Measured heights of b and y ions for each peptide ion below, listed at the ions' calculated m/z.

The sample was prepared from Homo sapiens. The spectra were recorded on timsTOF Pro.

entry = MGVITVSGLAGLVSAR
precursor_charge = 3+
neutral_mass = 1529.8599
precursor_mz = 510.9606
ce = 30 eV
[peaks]
288.138,1000 <b3>
333.188,663 <y3>
401.222,551 <b4>
432.257,309 <y4>
545.341,455 <y5>
601.338,686 <b6>
602.362,579 <y6>
673.399,753 <y7>
745.391,287 <b8>
843.505,421 <y9>
858.475,449 <b9>
930.537,764 <y10>
END

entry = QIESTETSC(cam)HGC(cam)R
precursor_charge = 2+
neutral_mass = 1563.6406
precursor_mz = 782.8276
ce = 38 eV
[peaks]
392.171,1000 <y3>
529.230,480 <y4>
776.293,980 <y6>
877.340,610 <y7>
1194.463,760 <y10>
1323.505,220 <y11>
END

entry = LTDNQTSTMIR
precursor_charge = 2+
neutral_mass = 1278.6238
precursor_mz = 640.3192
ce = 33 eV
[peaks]
419.243,808 <y3>
444.209,711 <b4>
520.291,385 <y4>
572.267,319 <b5>
607.323,674 <y5>
673.315,333 <b6>
708.371,1000 <y6>
836.429,874 <y7>
950.472,645 <y8>
1065.499,615 <y9>
1105.519,267 <b10>
1166.547,467 <y10>
END

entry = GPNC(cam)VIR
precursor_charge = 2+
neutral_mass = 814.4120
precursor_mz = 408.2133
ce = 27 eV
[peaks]
288.203,942 <y2>
387.271,721 <y3>
547.302,779 <y4>
661.345,1000 <y5>
758.398,933 <y6>
END

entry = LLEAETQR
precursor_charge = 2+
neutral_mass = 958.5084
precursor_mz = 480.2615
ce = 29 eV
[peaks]
227.175,151 <b2>
303.178,149 <y2>
356.218,135 <b3>
404.225,391 <y3>
533.268,160 <y4>
604.305,337 <y5>
733.348,1000 <y6>
846.432,188 <y7>
END

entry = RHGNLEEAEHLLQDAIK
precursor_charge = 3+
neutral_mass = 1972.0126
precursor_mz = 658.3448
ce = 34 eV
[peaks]
289.662,713 <b5 2+>
331.234,616 <y3>
446.261,400 <y4>
454.223,600 <b8 2+>
465.232,438 <b4>
469.277,557 <y8 2+>
569.317,859 <y10 2+>
574.320,395 <y5>
578.316,519 <b5>
587.273,713 <b10 2+>
643.815,270 <b11 2+>
687.404,438 <y6>
700.357,400 <b12 2+>
707.358,270 <b6>
754.901,481 <y13 2+>
764.387,351 <b13 2+>
800.488,362 <y7>
821.900,757 <b14 2+>
836.401,1000 <b7>
857.419,330 <b15 2+>
907.438,357 <b8>
937.547,427 <y8>
1036.481,324 <b9>
1066.589,546 <y9>
1173.540,184 <b10>
END

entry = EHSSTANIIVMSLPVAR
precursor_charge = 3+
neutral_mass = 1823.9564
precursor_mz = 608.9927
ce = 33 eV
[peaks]
345.224,388 <y3>
442.277,333 <y4>
477.238,45 <b9 2+>
555.361,481 <y5>
613.258,381 <b6>
642.379,759 <y12 2+>
642.393,447 <y6>
692.350,199 <b13 2+>
727.301,997 <b7>
773.434,808 <y7>
840.385,491 <b8>
872.502,1000 <y8>
953.469,161 <b9>
985.586,299 <y9>
END

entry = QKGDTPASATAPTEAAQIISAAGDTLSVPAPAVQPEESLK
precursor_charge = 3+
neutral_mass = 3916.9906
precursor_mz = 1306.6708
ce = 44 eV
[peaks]
633.340,529 <y12 2+>
702.367,521 <y6>
813.392,727 <b17 2+>
929.494,471 <y8>
1097.584,347 <y10>
1177.577,810 <b25 2+>
1234.119,570 <b26 2+>
1265.674,562 <y12>
1327.169,1000 <b28 2+>
1364.742,579 <y13>
END